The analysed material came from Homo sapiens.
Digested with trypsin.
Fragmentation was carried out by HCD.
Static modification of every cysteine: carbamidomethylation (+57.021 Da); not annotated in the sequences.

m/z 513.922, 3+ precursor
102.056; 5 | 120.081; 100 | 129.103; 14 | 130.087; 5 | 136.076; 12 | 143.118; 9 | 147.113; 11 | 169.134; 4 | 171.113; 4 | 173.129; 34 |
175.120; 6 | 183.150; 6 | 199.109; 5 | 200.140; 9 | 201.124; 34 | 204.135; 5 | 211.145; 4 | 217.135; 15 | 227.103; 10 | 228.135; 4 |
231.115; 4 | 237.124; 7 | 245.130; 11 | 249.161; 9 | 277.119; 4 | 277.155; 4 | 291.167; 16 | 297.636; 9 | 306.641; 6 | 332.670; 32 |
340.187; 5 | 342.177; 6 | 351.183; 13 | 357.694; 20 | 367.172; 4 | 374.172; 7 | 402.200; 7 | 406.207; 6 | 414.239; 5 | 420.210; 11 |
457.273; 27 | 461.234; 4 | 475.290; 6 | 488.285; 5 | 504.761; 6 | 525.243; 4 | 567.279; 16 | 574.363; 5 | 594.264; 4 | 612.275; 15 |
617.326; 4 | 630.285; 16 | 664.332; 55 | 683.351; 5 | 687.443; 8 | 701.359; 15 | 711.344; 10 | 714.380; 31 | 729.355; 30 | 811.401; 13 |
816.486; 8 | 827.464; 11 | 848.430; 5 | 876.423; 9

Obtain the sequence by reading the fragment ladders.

The uncharged mass of the precursor at m/z 513.922 (3+) is 1538.744 Da.

For the y series, read from the C-terminus and start from water plus a proton (19.018):
y1 147.113: +128.095 = K
y2 204.135: +57.022 = G
y3 291.167: +87.032 = S
y4 420.210: +129.043 = E
y5 567.279: +147.069 = F
y6 664.332: +97.053 = P
y7 811.401: +147.069 = F
Remainder from the last y ion to MH+: 728.35 = an unread stretch

The b ions, taken from the N-terminus, build up from a proton (1.007):
b(n) 630.285: +629.278 = an unread stretch
b(n) 729.355: +99.070 = V
b(n) 876.423: +147.068 = F

What the steps support is [gap 629.278]VFPFESGK; they leave the rest open.

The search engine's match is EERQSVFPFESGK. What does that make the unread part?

- EERQS: calculated 629.277, observed 629.278
The whole peptide comes to 1538.737 Da, against 1538.744 measured.

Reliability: secure, 99%
Fragment annotation: 102.056 is a1; 120.081 is immonium F; 129.103 is y1-H2O; 130.087 is y1-NH3; 147.113 is y1; 204.135 is y2; 217.135 is internal-FP-CO; 245.130 is internal-FP; 277.119 is internal-FE; 291.167 is y3; 306.641 is b5-H2O^2+; 332.670 is y6^2+; 374.172 is internal-PFE; 402.200 is y4-H2O; 406.207 is y7^2+; 420.210 is y4; 525.243 is b4-H2O; 567.279 is y5; 612.275 is b5-H2O; 630.285 is b5; 664.332 is y6; 701.359 is a6; 711.344 is b6-H2O; 729.355 is b6; 811.401 is y7; 848.430 is a7; 876.423 is b7
Probably mixed in: LPEIVVQTK (2+, m/z 513.82): 211.145 is b2; 340.187 is b3; 475.290 is y4; 687.443 is y6; 816.486 is y7